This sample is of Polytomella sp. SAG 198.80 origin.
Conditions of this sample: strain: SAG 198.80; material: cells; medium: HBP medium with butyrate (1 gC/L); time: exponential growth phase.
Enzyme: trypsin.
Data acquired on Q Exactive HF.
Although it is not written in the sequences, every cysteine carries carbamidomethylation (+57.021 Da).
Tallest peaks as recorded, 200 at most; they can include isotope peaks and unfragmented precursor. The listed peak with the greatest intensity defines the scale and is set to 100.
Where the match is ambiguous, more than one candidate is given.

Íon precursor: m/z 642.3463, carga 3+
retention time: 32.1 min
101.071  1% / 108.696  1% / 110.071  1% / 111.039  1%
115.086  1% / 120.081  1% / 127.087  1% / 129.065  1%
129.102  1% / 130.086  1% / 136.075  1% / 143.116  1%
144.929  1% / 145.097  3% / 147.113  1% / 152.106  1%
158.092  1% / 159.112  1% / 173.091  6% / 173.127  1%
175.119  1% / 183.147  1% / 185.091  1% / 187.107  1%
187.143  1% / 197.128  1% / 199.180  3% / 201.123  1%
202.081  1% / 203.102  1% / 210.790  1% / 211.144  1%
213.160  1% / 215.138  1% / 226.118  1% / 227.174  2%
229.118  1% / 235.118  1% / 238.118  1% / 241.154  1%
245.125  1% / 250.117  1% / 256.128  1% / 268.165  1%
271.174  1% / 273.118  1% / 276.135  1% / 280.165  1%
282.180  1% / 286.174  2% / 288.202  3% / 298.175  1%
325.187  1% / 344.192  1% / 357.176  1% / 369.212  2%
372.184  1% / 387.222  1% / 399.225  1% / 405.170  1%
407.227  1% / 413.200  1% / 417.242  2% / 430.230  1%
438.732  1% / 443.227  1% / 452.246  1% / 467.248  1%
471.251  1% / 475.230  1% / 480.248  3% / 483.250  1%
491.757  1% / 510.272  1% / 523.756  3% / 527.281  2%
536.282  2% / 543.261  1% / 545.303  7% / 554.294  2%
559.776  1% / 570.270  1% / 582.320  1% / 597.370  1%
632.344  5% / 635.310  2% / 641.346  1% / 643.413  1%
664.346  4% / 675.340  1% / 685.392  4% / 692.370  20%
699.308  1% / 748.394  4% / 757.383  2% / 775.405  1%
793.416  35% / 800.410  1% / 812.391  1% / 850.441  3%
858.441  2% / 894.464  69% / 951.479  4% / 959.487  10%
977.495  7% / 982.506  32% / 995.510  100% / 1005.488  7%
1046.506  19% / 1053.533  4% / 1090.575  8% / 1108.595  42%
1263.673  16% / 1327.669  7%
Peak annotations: {"110.071": "imm. H", "120.081": "imm. F", "158.092": "y1-NH3", "175.119": "y1", "199.180": "a2", "227.174": "b2", "235.118": "y3++", "475.230": "y7++", "491.757": "y8-CH4SO++", "523.756": "y8++", "570.270": "y4", "632.344": "y11-CH4SO++", "635.310": "y5-CH4SO", "664.346": "y11++", "699.308": "y5", "748.394": "y6-CH4SO", "800.410": "y15++", "812.391": "y6", "982.506": "y8-CH4SO", "1046.506": "y8", "1263.673": "y11-CH4SO", "1327.669": "y11"}
Top hit: IIVSGGAPLAPHIETFM[+15.9949]R
Posterior probability: 90%
Next best: none found
Modified residues: oxidation on M17 | Elemental formula: C87H141N23O24S | Theoretical neutral mass: 1924.0241 Da | Explained intensity: 22% | Neutral mass: 1924.017 Da